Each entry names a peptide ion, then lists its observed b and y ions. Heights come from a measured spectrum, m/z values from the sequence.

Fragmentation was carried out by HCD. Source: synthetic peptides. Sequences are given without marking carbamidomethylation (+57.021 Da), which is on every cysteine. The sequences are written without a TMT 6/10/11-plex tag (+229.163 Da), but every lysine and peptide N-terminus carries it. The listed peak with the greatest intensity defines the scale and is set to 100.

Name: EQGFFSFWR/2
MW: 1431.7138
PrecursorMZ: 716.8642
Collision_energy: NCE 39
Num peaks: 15
175.119 100 y1+
359.213 59 b1+
361.198 16 y2+
487.271 26 b2+
508.267 8 y3+
544.293 34 b3+
595.299 11 y4+
691.361 57 b4+
742.367 11 y5+
838.430 31 b5+
889.436 6 y6+
925.462 49 b6+
946.457 18 y7+
1072.530 23 b7+
1074.516 30 y8+

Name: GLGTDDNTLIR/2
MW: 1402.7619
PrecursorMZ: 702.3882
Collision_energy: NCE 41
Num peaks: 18
175.119 100 y1+
287.192 43 b1+
288.203 15 y2+
400.276 24 b2+
401.287 11 y3+
457.297 19 b3+
502.335 13 y4+
558.345 18 b4+
616.378 77 y5+
673.372 42 b5+
731.405 39 y6+
788.399 73 b6+
846.432 5 y7+
902.442 38 b7+
1003.489 24 b8+
1004.501 20 y9+
1116.573 5 b9+
1117.585 8 y10+

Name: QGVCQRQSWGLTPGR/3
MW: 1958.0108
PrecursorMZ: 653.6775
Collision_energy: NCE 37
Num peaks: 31
175.119 93 y1+
232.140 8 y2+
272.166 3 y5++
329.193 89 y3+
358.229 43 b1+
415.250 32 b2+
430.241 34 y4+
479.758 45 b6++
514.319 85 b3+
543.325 23 y5+
543.787 11 b7++
587.303 29 b8++
600.346 91 y6+
643.342 10 y11++
674.349 47 b4+
680.343 22 b9++
708.854 100 b10++
723.357 14 y12++
765.396 68 b11++
772.891 16 y13++
786.426 49 y7+
801.402 56 y14++
802.408 71 b5+
815.920 71 b12++
864.446 6 b13++
873.458 62 y8+
892.957 56 b14++
958.509 6 b6+
1001.516 41 y9+
1173.600 3 b8+
1445.707 5 y12+

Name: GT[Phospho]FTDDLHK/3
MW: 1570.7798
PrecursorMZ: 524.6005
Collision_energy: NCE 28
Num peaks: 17
257.171 100 y2++
313.713 80 y3++
371.226 31 y4++
376.276 70 y1+
428.740 9 y5++
468.206 10 b2+
479.264 4 y6++
513.335 55 y2+
552.798 21 y7++
598.763 8 b8++
615.274 3 b3+
626.419 3 y3+
741.446 2 y4+
831.349 9 b5+
856.473 1 y5+
946.376 34 b6+
1059.460 12 b7+

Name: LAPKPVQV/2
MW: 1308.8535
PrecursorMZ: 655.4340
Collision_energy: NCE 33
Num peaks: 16
246.145 8 y2+
343.254 64 b1+
414.291 82 b2+
434.805 52 b4++
442.266 14 y4+
448.792 4 y6++
483.331 4 b5++
484.311 6 y7++
511.344 1 b3+
532.865 72 b6++
596.895 100 b7++
799.524 5 y5+
868.602 10 b4+
896.577 69 y6+
967.614 36 y7+
1064.723 4 b6+

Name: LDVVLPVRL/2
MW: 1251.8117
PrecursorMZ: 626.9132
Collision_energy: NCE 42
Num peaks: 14
288.203 7 y2+
343.254 22 b1+
458.281 87 b2+
484.324 24 y4+
557.350 67 b3+
561.366 6 b8++
597.408 9 y5+
656.418 100 b4+
696.477 11 y6+
769.502 63 b5+
795.545 44 y7+
866.555 4 b6+
910.572 24 y8+
965.623 6 b7+

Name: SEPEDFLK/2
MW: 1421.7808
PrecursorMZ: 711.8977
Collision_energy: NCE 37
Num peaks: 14
317.202 34 b1+
376.276 53 y1+
446.245 89 b2+
489.360 21 y2+
543.298 4 b3+
636.428 70 y3+
672.340 16 b4+
751.455 23 y4+
787.367 100 b5+
880.498 8 y5+
934.436 29 b6+
977.551 94 y6+
1047.520 22 b7+
1106.593 12 y7+